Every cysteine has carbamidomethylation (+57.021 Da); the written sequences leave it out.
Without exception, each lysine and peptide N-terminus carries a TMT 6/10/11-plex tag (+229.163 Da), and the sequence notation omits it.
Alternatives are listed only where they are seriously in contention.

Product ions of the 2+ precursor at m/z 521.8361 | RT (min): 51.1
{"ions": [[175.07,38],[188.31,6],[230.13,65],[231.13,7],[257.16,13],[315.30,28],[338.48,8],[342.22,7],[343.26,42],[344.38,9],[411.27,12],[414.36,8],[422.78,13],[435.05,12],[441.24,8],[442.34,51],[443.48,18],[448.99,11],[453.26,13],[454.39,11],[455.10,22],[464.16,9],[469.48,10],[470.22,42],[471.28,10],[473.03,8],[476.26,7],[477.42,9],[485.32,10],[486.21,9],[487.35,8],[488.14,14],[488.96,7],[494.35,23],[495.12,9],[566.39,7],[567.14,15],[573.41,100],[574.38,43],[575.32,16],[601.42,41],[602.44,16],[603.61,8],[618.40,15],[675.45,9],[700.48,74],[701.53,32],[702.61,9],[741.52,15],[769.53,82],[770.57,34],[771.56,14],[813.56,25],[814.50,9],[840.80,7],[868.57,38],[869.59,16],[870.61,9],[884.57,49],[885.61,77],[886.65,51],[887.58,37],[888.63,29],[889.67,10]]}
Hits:
1) LVMPVVR, high, 99%
Bonds covered: 5 of 6; Stretches of unproven order: P4-V5
Peak assignments: 175.07 y1; 470.22 y4; 601.42 y5; 700.48 y6; 343.26 b1; 442.34 b2; 573.41 b3; 769.53 b5; 868.57 b6; 257.16 y2-17; 453.26 y4-17; 315.30 a1; 414.36 a2; 741.52 a5; 443.48 b2 13C; 471.28 y4 13C; 574.38 b3 13C; 602.44 y5 13C; 701.53 y6 13C; 770.57 b5 13C; 869.59 b6 13C

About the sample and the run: Taxon: Pelagomonas calceolata. Sample conditions: strain: CCMP1756; material: cells; medium: Aquil synthetic seawater; mixed conditions: iron replete, deplete and resupply at high and low light, day and night, plus pooled reference; fraction: 9. Protease for the digest: trypsin. Which instrument and fragmentation? LTQ Orbitrap Velos and CID. Fragment tolerance: 0.5 m/z.